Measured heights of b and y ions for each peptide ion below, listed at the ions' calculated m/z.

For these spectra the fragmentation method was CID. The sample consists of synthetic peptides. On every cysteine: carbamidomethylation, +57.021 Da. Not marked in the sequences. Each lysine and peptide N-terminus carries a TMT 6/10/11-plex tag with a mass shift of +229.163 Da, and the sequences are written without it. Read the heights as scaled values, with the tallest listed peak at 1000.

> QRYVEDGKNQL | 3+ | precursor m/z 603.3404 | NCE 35
```text
257.669,40 <b2^2>
339.200,30 <b3^2>
358.229,20 <b1>
366.234,10 <y4^2>
374.203,30 <y3>
388.734,30 <b4^2>
452.258,10 <y6^2>
453.256,170 <b5^2>
510.769,1000 <b6^2>
514.330,20 <b2>
516.780,170 <y7^2>
539.280,30 <b7^2>
566.314,560 <y8^2>
717.909,20 <b8^2>
725.896,10 <y10^2>
731.461,20 <y4>
774.930,50 <b9^2>
776.462,20 <b4>
788.483,570 <y5>
838.960,20 <b10^2>
903.510,70 <y6>
905.504,30 <b5>
1020.531,60 <b6>
1032.552,10 <y7>
```

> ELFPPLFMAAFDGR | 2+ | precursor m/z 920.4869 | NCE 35
```text
359.213,220 <b1>
472.297,330 <b2>
562.781,10 <y10^2>
565.273,10 <y5>
611.308,50 <y11^2>
619.365,640 <b3>
636.310,30 <y6>
716.418,50 <b4>
767.350,30 <y7>
813.471,10 <b5>
914.419,10 <y8>
926.555,30 <b6>
1027.503,10 <y9>
1073.623,50 <b7>
1124.556,90 <y10>
1204.664,50 <b8>
1221.609,1000 <y11>
1275.701,20 <b9>
1346.738,30 <b10>
1368.677,270 <y12>
1481.761,120 <y13>
1493.806,10 <b11>
1608.833,210 <b12>
```

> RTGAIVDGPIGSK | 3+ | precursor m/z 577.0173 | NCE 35
```text
364.734,20 <b5^2>
365.737,30 <y5^2>
376.276,20 <y1>
394.247,10 <y6^2>
414.269,40 <b6^2>
463.308,50 <y2>
471.782,1000 <b7^2>
500.293,80 <b8^2>
520.329,170 <y3>
548.819,70 <b9^2>
605.361,100 <b10^2>
633.413,60 <y4>
672.390,10 <y12^2>
677.388,20 <b12^2>
730.466,30 <y5>
787.488,350 <y6>
827.530,20 <b6>
902.514,20 <y7>
942.557,30 <b7>
999.578,30 <b8>
```

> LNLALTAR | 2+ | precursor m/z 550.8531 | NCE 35
```text
175.119,240 <y1>
246.156,40 <y2>
343.254,300 <b1>
347.204,60 <y3>
457.297,310 <b2>
460.288,100 <y4>
531.325,250 <y5>
570.381,430 <b3>
641.418,1000 <b4>
644.409,240 <y6>
754.502,870 <b5>
758.452,900 <y7>
855.550,470 <b6>
926.587,270 <b7>
```

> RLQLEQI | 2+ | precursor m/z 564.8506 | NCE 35
```text
260.160,38 <y2>
370.753,132 <b4^2>
386.271,76 <b1>
435.274,1000 <b5^2>
499.355,924 <b2>
502.287,38 <y4>
627.414,57 <b3>
740.498,76 <b4>
869.541,226 <b5>
997.599,57 <b6>
```

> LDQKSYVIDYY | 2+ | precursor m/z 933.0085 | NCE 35
```text
343.254,10 <b1>
458.281,120 <b2>
515.818,30 <b5^2>
597.350,170 <b6^2>
646.884,220 <b7^2>
703.426,280 <b8^2>
704.372,90 <y9^2>
760.940,1000 <b9^2>
761.885,290 <y10^2>
835.387,10 <y6>
842.472,360 <b10^2>
1193.693,20 <b6>
1279.677,10 <y8>
1292.761,20 <b7>
1405.846,10 <b8>
1407.736,70 <y9>
1522.763,10 <y10>
```

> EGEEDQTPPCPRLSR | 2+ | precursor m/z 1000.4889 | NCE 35
```text
359.213,40 <b1>
375.235,10 <y3>
416.234,10 <b2>
545.277,120 <b3>
606.319,70 <y10^2>
628.389,40 <y5>
663.833,10 <y11^2>
674.319,150 <b4>
728.354,50 <y12^2>
788.420,50 <y6>
789.346,1000 <b5>
813.375,30 <b12^2>
821.386,480 <y14^2>
869.917,20 <b13^2>
885.472,30 <y7>
913.433,180 <b14^2>
917.405,70 <b6>
982.525,400 <y8>
1018.453,130 <b7>
1083.573,40 <y9>
1211.631,500 <y10>
1212.558,220 <b9>
1326.658,80 <y11>
1372.589,40 <b10>
1455.701,50 <y12>
1625.743,20 <b12>
1641.765,40 <y14>
1738.827,20 <b13>
1825.859,30 <b14>
```

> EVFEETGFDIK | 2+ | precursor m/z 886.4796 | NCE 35
```text
359.213,250 <b1>
376.276,320 <y1>
458.281,270 <b2>
489.360,1000 <y2>
604.387,120 <y3>
605.350,240 <b3>
707.377,50 <y10^2>
734.392,260 <b4>
751.455,60 <y4>
808.477,230 <y5>
863.435,270 <b5>
909.524,130 <y6>
964.482,110 <b6>
1021.504,170 <b7>
1038.567,90 <y7>
1167.609,50 <y8>
1168.572,190 <b8>
1283.599,320 <b9>
1314.678,130 <y9>
1396.683,60 <b10>
1413.746,50 <y10>
```